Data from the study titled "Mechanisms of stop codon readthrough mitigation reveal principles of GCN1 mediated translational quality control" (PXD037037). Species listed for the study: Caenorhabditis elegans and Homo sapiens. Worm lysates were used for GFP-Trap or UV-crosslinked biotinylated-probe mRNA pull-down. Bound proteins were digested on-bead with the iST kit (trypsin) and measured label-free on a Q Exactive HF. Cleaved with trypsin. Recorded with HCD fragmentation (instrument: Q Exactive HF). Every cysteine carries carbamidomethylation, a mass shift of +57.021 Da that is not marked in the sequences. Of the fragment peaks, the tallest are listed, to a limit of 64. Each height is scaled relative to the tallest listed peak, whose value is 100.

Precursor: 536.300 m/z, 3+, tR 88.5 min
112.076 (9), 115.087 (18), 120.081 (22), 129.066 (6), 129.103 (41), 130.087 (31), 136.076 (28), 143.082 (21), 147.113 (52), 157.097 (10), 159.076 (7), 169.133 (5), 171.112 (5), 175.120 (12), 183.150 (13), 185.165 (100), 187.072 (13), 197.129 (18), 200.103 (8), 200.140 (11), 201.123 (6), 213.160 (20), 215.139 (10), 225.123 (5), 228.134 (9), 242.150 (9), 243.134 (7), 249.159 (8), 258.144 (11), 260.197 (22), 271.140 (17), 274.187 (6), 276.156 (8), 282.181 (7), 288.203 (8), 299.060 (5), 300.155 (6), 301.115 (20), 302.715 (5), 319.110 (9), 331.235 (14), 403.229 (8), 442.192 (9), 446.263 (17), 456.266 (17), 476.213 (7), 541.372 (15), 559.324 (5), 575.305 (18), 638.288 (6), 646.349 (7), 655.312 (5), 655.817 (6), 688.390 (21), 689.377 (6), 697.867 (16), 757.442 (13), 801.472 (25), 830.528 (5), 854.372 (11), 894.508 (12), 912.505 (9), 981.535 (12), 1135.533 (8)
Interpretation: LVGENLSHSEPIALK, secure
Share of listed intensity explained: 41%; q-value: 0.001; Protein: Neprilysin (nep-26, G5ED52); Residues: 393-407; Protein's organism: Caenorhabditis elegans; Precursor neutral mass: 1605.878 Da
Fragment matches: a2 = 185.165; y1 = 147.113; y1-H2O = 129.103; y1-NH3 = 130.087; y2 = 260.197; int. GEN = 301.115; b2 = 213.160; y13 2+ = 697.867; y5 = 541.372; y3 = 331.235; y7 = 757.442; y9 = 981.535; y8 = 894.508; int. PIA = 282.181